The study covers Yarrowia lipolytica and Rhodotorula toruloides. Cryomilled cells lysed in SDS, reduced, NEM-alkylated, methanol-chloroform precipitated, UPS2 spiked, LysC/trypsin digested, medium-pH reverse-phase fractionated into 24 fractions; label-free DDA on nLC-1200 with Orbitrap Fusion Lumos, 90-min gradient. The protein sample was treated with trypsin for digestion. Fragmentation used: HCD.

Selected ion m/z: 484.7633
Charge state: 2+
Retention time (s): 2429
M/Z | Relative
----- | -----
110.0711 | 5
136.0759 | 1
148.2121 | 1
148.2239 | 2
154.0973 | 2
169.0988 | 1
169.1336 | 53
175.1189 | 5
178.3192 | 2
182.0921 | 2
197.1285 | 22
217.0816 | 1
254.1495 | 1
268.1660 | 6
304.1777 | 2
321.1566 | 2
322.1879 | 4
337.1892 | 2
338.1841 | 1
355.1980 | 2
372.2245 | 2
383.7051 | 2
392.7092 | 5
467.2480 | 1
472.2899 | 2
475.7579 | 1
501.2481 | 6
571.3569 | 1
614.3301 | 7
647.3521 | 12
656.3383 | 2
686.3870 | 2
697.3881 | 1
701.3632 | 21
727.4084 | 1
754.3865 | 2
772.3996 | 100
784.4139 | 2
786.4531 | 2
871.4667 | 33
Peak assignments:
mz,ion
175.1189,y1 +R
338.1841,y2 +Y
501.2481,y3 +Y
614.3301,y4 +L
701.3632,y5 +S
772.3996,y6 +A
871.4667,y7 +V
197.1285,b2 +PV
268.1660,b3 +A
355.1980,b4 +S
321.1566,y2-NH3
754.3865,y6-H2O
337.1892,b4-H2O
169.1336,a2
475.7579,p-H2O 2+
136.0759,immonium Y
Suggested sequence: PVASLYYR
Match confidence: confident
Alternative assignments: none
Modified residues: none
Share of listed intensity explained: 82%
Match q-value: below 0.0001
Neutral mass: 967.512 Da